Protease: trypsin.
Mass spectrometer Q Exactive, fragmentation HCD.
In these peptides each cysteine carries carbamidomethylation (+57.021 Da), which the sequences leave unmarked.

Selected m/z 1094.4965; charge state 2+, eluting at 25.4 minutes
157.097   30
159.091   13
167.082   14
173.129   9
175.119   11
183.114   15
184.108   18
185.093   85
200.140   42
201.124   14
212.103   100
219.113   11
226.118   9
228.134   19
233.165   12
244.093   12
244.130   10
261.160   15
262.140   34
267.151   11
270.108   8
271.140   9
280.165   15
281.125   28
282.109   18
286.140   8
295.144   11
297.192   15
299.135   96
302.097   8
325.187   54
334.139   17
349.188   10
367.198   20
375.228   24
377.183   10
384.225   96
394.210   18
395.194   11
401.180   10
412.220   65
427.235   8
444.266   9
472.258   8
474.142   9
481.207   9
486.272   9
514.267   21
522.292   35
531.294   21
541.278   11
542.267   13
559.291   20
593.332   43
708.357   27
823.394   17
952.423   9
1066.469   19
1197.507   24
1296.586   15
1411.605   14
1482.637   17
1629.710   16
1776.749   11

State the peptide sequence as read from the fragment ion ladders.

Converting the precursor at m/z 1094.4965 (2+) to neutral mass gives 2186.978 Da.

The y-ion series, read from the C-terminus, with a start of 19.018 (water plus a proton):
y2 262.140: +243.122 = a gap, perhaps D + K, or R + S
y3 375.228: +113.088 = L/I
y4 522.292: +147.064 = F
y5 593.332: +71.040 = A
y6 708.357: +115.025 = D
y7 823.394: +115.037 = D
y8 952.423: +129.029 = E
y9 1066.469: +114.046 = N
y10 1197.507: +131.038 = M
y11 1296.586: +99.079 = V
y12 1411.605: +115.019 = D
y13 1482.637: +71.032 = A
y14 1629.710: +147.073 = F
From the end of the y ladder to the whole peptide (MH+): 558.28 = a gap (residues unknown)

Series: b; read from: N-terminus; start: a proton (1.007):
b2 185.093: +184.086 = a gap, perhaps P + S
b3 299.135: +114.042 = N
b4 412.220: +113.085 = L/I
b5 559.291: +147.071 = F

From these steps alone: <184.086>NLFFADVMNEDDAFL<243.122>. L is written for L/I.

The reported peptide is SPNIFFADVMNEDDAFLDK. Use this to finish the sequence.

- SP: calculated 184.085, observed 184.086
- DK: calculated 243.122, observed 243.122
Calculated mass 2186.983 Da; observed 2186.978 Da.

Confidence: very high
Explained peaks:
262.140	y2
375.228	y3
522.292	y4
593.332	y5
708.357	y6
823.394	y7
952.423	y8
1066.469	y9
1197.507	y10
1296.586	y11
1411.605	y12
1482.637	y13
1629.710	y14
185.093	b2
299.135	b3
412.220	b4
559.291	b5
244.130	y2-18
167.082	b2-18
281.125	b3-18
282.109	b3-17
394.210	b4-18
395.194	b4-17
541.278	b5-18
542.267	b5-17
157.097	a2
271.140	a3
384.225	a4
531.294	a5
184.108	PN-28 internal
200.140	NI-28 internal
212.103	PN internal
219.113	FA internal
228.134	NI internal
233.165	IF-28 internal
244.093	NE internal
261.160	IF internal
267.151	FF-28 internal
286.140	ADV internal
295.144	FF internal
302.097	DDA internal
325.187	PNI internal
334.139	FAD internal
472.258	PNIF internal
481.207	FFAD internal